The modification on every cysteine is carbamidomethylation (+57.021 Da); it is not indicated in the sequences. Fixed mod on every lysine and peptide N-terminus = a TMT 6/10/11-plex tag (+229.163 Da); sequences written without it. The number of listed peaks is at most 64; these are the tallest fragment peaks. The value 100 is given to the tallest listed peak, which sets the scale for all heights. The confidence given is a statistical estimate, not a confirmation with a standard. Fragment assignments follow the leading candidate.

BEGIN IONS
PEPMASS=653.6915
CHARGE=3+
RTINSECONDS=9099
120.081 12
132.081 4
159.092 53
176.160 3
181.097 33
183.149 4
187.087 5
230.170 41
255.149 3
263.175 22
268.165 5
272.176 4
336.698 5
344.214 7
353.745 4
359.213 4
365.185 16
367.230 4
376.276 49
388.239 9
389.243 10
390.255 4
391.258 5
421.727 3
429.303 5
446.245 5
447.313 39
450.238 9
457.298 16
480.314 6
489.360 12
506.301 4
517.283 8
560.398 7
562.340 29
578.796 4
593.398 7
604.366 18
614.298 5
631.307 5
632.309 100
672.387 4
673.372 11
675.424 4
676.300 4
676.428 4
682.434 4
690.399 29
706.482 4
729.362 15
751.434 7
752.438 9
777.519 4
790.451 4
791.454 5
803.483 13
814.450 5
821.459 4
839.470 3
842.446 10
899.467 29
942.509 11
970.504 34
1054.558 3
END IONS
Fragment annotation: {"y1 +K": 376.276, "y2 +A": 447.313, "y3 +D": 562.340, "y4 +Q": 690.399, "y5 +L": 803.483, "b1 +E": 359.213, "b2 +S": 446.245, "b3 +A": 517.283, "b4 +D": 632.309, "b5 +P": 729.362, "b6 +L": 842.446, "b7 +G": 899.467, "b8 +A": 970.504, "y2-H2O": 429.303, "y4-H2O": 672.387, "y4-NH3": 673.372, "y4-H2O(2+)": 336.698, "b4-H2O": 614.298, "a6": 814.450, "a8": 942.509, "PLG internal": 268.165, "immonium W": 159.092, "whole tag": 230.170}
Suggested sequence: ESADPLGAWLQDAK
Est. probability: 0.99
Could also be: none found
Formula: C82[13C]8H141N19[15N]2O27
Precursor error: +0.6 ppm
Matched intensity: 63%
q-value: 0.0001
Neutral mass: 1958.053 Da
Residues the ladder does not order: none

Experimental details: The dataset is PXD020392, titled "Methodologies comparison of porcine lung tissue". The sample was obtained from Sus scrofa domesticus. Recorded for this sample: material: lung tissue; tmt mix: control and hydrogen sulfide inhalation lung samples; fraction: fraction 4. Peptides were generated by digestion with trypsin. The spectra come from Orbitrap Fusion Lumos, and fragmentation was by HCD.